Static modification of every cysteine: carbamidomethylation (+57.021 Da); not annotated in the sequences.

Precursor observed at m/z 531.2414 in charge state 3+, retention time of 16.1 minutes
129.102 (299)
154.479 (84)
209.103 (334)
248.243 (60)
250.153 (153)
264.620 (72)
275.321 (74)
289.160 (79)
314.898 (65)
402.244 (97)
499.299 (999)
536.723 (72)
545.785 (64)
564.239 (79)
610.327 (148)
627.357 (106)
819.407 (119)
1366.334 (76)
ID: AHPEENDGDQPLNR
Estimated probability: 0.90
Also possible: none close
Theoretical neutral mass: 1590.7023 Da | Precursor mass error: +0.1 ppm | Bond coverage: 6 of 13 | Protein match: Uncharacterized protein (ANN_00977, A0ABQ8TSC2) | Position in protein: 156-169 | Taxon: Periplaneta americana | Order taken from the database: A1-H2, P3-E5, N6-D9, N13-R14
Fragment matches: 209.103 -> b2 | 250.153 -> y4²⁺ | 289.160 -> y2 | 402.244 -> y3 | 499.299 -> y4 | 564.239 -> b5 | 610.327 -> y5-NH3 | 627.357 -> y5

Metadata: The sample was prepared from Periplaneta americana. Enzyme used for proteolysis: trypsin. Tandem mass spectra were obtained on Q Exactive by means of HCD fragmentation.